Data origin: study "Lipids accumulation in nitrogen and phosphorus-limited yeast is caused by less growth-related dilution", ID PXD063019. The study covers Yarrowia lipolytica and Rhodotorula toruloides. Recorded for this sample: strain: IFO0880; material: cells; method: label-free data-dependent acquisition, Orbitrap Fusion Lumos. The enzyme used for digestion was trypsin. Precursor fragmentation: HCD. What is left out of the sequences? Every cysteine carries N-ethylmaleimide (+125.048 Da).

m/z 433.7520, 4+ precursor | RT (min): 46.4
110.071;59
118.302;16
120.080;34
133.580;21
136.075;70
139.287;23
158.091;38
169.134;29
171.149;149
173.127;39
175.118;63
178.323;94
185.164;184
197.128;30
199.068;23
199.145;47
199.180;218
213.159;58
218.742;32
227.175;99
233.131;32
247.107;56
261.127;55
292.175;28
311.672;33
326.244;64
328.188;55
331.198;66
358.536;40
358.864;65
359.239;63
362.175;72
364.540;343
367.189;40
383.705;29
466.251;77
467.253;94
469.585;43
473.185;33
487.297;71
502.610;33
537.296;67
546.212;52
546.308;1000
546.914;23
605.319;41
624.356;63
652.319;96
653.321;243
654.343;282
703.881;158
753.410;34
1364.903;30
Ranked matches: {"LIVVTDPRVDHQAIR": "99%"}
Mods: none | Molecular formula: C76H130N24O22 | Precursor error: -0.1 ppm | Intensity explained: 66% | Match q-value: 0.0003 | Measured neutral mass: 1730.979 Da
Annotated peaks: 546.308 is y9++; 364.540 is y9+++; 654.343 is y11++; 199.180 is a2; 185.164 is int(IV-CO); 703.881 is y12++; 171.149 is int(VV-CO); 227.175 is b2; 487.297 is y4; 537.296 is y9-H2O++; 326.244 is b3; 175.118 is y1; 359.239 is y3; 624.356 is y5; 110.071 is immonium H; 213.159 is int(IV); 199.145 is int(VV); 469.585 is y12+++; 605.319 is int(PRVDH); 158.091 is y1-NH3; 753.410 is y13++; 502.610 is y13+++